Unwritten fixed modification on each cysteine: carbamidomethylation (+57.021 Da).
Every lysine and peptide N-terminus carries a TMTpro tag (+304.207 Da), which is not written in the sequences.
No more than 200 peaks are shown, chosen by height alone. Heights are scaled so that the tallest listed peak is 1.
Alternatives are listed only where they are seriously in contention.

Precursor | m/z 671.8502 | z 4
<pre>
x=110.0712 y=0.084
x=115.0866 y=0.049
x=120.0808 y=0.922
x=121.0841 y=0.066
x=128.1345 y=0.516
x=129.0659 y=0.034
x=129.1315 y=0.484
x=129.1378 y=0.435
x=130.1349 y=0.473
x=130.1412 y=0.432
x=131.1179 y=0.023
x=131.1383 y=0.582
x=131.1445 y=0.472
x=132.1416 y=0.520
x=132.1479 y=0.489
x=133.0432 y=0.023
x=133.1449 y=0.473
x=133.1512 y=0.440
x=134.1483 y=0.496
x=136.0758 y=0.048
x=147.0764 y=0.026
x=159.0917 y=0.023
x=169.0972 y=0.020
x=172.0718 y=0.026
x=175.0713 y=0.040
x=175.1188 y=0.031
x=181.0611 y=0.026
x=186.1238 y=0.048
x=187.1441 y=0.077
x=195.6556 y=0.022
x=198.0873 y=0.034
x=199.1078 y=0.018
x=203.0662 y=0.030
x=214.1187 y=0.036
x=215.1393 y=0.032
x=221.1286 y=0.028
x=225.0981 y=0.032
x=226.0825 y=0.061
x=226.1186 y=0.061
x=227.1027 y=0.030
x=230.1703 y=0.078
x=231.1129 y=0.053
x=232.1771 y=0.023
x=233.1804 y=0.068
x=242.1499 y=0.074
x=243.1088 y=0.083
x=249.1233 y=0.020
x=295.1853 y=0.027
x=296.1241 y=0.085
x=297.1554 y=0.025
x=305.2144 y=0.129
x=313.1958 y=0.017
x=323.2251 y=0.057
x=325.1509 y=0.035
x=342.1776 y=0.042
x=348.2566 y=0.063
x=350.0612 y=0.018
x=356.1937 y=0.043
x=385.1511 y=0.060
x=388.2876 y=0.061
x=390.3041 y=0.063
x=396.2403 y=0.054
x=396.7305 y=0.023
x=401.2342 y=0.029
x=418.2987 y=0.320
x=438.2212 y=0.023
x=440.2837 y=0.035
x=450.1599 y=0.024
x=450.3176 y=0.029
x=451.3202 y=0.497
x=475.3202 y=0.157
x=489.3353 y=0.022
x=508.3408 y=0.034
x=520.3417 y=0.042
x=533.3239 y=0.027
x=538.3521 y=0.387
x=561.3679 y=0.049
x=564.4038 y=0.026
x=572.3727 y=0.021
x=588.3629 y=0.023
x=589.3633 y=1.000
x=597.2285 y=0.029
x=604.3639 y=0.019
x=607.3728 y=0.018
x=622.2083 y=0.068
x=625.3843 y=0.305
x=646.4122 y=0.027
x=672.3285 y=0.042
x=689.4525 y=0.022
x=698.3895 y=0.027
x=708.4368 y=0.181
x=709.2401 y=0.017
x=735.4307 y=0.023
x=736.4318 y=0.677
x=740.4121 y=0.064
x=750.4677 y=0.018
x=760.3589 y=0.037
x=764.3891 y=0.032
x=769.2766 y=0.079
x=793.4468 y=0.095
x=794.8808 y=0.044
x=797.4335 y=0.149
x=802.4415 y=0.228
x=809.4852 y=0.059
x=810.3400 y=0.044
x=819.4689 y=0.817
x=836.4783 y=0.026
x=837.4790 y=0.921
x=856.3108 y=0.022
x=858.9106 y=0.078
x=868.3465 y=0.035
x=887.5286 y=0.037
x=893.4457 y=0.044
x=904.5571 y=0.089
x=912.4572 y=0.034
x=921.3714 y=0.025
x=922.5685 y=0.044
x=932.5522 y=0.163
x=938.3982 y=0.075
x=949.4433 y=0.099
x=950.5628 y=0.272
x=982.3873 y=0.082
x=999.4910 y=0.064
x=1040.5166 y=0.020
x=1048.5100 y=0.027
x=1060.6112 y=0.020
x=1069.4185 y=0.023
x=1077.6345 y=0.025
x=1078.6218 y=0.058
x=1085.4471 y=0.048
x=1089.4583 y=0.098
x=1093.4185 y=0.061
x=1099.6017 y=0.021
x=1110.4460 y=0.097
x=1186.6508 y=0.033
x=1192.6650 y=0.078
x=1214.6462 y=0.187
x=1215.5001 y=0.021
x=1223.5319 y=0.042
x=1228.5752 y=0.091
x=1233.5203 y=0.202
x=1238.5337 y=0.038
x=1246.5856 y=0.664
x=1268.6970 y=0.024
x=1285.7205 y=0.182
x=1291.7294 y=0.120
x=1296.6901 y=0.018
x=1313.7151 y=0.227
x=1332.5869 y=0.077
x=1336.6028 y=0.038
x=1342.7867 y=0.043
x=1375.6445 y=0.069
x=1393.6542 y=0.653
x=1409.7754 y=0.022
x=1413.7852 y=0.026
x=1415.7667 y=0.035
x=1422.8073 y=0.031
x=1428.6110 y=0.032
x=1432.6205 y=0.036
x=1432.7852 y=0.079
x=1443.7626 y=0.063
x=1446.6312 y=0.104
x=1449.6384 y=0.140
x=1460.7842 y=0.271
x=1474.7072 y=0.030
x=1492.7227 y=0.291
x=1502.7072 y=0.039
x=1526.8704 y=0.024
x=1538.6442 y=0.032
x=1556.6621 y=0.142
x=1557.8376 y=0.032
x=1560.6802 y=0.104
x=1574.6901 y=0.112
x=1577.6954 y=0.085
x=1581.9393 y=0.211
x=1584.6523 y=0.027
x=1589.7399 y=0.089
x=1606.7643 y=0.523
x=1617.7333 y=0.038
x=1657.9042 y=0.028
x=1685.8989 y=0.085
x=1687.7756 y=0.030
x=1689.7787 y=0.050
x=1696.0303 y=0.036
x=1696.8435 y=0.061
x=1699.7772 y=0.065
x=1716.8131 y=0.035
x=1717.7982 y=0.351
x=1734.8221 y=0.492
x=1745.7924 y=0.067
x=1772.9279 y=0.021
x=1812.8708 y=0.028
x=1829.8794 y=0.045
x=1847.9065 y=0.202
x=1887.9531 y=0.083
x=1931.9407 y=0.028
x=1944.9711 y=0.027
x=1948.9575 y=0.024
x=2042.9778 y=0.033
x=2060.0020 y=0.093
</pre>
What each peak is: no assignments
Top candidate: no reliable match

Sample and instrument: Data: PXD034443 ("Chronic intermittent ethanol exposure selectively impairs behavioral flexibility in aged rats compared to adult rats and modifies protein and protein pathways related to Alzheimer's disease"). Sample species: Rattus norvegicus. The sample: material: hippocampus; time: aged (70 weeks old at start); tmt mix: ethanol gavage and water gavage rats; fraction: 12. Enzyme: trypsin. MS used: Q Exactive HF.